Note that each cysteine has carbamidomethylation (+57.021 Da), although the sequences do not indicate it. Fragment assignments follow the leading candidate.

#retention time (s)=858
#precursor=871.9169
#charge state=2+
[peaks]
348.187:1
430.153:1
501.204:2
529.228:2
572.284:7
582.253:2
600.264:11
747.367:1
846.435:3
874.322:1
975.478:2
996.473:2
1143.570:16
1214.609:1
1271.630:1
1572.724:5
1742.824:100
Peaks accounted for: {"y4": 348.187, "y8": 747.367, "y9 +V": 846.435, "y10 +E": 975.478, "y12 +PA": 1143.570, "y12(2+)": 572.284, "y13 +A": 1214.609, "y14 +G": 1271.630, "y17 +GED": 1572.724, "b6": 529.228, "b7 +A": 600.264, "b11": 996.473, "b7-H2O": 582.253, "prec": 1742.824}
Match: VAGEDGAPAEVQDGVGSGK
Probability: 90%
Competing matches: nothing close
Formula: C71H115N21O30; Theoretical neutral mass: 1741.8119 Da; Mass error: +4.2 ppm; Intensity explained: 97%; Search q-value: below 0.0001; From protein: Dynein light chain (AM587_10004068, W2MNG3); Residues: 9-27; Protein's organism: Phytophthora nicotianae; Neutral mass: 1741.819 Da

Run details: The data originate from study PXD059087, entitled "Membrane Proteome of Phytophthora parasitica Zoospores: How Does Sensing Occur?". Material from Phytophthora nicotianae was analysed. Sample conditions: material: zoospore flagella membrane fraction; time: zoospore stage; medium: V8 liquid medium, then 2% water agar for 7 days, zoospores released in water; extract: membrane-enriched (Mem-PER), SDS-PAGE gel band in-gel tryptic digest. The protein sample was treated with trypsin for digestion. Data acquired on timsTOF Pro.